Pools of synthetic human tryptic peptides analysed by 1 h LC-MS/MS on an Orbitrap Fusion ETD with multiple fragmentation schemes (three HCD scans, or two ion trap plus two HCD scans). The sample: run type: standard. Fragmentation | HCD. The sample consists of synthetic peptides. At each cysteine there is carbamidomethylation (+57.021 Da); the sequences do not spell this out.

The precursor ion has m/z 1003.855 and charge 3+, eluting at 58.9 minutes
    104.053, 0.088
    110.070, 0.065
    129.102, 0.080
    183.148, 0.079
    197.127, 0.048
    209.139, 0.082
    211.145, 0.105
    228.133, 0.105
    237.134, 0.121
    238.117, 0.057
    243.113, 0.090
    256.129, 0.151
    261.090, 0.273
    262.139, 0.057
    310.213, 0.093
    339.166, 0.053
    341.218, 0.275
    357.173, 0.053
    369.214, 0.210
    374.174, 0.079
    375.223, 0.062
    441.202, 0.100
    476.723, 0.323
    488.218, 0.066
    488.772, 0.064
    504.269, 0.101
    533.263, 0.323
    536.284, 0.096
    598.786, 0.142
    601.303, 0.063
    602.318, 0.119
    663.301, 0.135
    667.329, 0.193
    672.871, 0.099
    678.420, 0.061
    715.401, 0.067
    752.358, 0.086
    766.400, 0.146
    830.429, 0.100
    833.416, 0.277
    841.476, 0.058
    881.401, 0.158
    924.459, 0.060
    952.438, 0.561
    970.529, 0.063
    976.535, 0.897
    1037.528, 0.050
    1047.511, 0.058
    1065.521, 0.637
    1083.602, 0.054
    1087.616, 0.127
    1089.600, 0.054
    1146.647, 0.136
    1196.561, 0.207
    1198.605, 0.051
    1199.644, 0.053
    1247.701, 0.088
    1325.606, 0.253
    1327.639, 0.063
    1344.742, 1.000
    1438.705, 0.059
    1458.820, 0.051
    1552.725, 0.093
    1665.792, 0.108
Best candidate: HVEGLSEEAIMELNLPTGIPIVYELDK (near certain)
Modified residues: none
Chemical formula: C135H217N31O44S
Monoisotopic mass: 3008.5416 Da
Bonds covered: 20 of 26
Neutral mass: 3008.543 Da
Order taken from the database: H1-V2, E3-L5, S6-E7, P20-I21, D26-K27
Annotated peaks: 262.139 = y2, 375.223 = y3, 504.269 = y4, 667.329 = y5, 766.400 = y6, 976.535 = y8, 488.772 = y8(2+), 1089.600 = y9, 1146.647 = y10, 1247.701 = y11, 1344.742 = y12, 672.871 = y12(2+), 237.134 = b2, 536.284 = b5, 752.358 = b7, 881.401 = b8, 441.202 = b8(2+), 952.438 = b9, 476.723 = b9(2+), 1065.521 = b10, 533.263 = b10(2+), 1196.561 = b11, 598.786 = b11(2+), 1325.606 = b12, 663.301 = b12(2+), 1438.705 = b13, 1552.725 = b14, 1665.792 = b15, 833.416 = b15(2+), 129.102 = y1-18, 1047.511 = b10-18, 209.139 = a2, 1037.528 = a10, 183.148 = int LP-28, 211.145 = int LP, 228.133 = int LN, 238.117 = int PTG-18, 256.129 = int PTG, 261.090 = int ME, 310.213 = int PIV, 341.218 = int LNL, 369.214 = int LPTG, 374.174 = int IME, 488.218 = int MELN, 602.318 = int PIVYE, 715.401 = int PIVYEL, 104.053 = immonium M, 110.070 = immonium H